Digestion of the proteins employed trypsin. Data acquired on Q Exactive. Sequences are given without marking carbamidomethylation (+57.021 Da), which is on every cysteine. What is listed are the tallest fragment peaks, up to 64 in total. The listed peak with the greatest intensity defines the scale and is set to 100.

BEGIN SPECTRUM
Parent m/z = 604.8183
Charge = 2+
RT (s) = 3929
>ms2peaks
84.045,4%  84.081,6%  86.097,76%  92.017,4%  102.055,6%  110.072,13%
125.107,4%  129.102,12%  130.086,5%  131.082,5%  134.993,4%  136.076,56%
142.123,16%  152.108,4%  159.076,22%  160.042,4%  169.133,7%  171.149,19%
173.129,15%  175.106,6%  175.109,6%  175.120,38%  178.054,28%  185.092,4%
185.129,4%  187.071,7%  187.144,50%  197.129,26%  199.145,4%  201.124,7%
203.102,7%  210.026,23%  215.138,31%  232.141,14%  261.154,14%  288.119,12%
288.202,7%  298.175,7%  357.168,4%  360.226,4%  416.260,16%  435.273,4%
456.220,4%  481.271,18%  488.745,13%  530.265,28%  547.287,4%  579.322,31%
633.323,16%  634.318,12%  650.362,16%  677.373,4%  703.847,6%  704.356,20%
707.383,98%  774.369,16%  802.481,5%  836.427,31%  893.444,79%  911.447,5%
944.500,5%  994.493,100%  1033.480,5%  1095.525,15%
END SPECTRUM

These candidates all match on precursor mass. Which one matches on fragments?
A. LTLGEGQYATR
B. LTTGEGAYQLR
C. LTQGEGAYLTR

B: LTTGEGAYQLR. Counting the matched b and y ions gives 4 for A, 10 for B and 4 for C.

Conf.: secure
Fragment assignments: 175.12 y(1), 288.20 y(2), 416.26 y(3), 579.32 y(4), 650.36 y(5), 707.38 y(6), 836.43 y(7), 893.44 y(8), 994.49 y(9), 215.14 b(2), 488.75 y(9)-18^2, 197.13 b(2)-18, 298.18 b(3)-18, 187.14 a(2), 131.08 int(TG-28), 159.08 int(TG), 175.11 int(TT-28), 185.09 int(TT-18), 187.07 int(GE), 203.10 int(TT), 288.12 int(TGE), 84.05 imm. E-18, 86.10 imm. L/I, 102.06 imm. E, 136.08 imm. Y